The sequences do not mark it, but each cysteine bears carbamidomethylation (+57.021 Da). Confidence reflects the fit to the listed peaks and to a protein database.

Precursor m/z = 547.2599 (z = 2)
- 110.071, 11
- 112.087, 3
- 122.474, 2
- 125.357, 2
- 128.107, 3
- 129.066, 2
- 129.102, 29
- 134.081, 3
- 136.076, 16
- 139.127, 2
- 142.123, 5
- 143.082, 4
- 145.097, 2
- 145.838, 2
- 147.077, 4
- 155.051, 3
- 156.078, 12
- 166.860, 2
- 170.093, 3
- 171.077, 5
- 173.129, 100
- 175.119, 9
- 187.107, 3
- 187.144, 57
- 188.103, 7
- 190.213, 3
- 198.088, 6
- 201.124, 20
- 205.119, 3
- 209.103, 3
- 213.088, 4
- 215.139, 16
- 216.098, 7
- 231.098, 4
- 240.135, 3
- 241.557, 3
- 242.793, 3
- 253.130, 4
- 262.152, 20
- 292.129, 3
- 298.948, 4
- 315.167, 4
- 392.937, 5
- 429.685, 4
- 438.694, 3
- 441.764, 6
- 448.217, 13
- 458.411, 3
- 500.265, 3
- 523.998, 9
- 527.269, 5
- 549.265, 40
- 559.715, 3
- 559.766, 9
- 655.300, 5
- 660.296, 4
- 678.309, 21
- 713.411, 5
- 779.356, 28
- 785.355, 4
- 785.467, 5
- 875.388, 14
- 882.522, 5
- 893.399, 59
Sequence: SINTETGESR
Confidence: near certain
Next best: -
Modifications: none
Theoretical neutral mass: 1092.5047 Da
Precursor error: +0.5 ppm
Matched intensity: 56%
Cleavages seen: 7 of 9
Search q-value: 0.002
From protein: WD_REPEATS_REGION domain-containing protein (CELE_K05C4.5, Q9XUU8)
Protein positions: 486-495
Species: Caenorhabditis elegans
Observed mass: 1092.505 Da
Specificity: one end was not made by the enzyme
Explained peaks:
ion	m/z
y1	175.119
y2	262.152
y4	448.217
y5	549.265
y6	678.309
y7	779.356
y8	893.399
b2	201.124
b3	315.167
y6-18	660.296
y8-18	875.388
y8-17(2+)	438.694
a2	173.129
internal NT-28	188.103
internal NT-18	198.088
internal TE-18	213.088
internal NT	216.098
internal TE	231.098
Imm-R-17	112.087

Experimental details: Derived from Caenorhabditis elegans. Sample conditions: strain: syp-4::ha(ie29); gfp::cosa-1(meIs8); genotype: HA-tagged SYP-4, GFP-tagged COSA-1; material: meiotic nuclei from germline; time: young adult (48 hours after L1); medium: peptone-enriched nematode growth medium with E. coli OP50; treatment: bait: anti-HA antibody (SYP-4::HA); extract: anti-HA immunoprecipitation, in-gel digestion. The peptides come from proteins digested with chymotrypsin.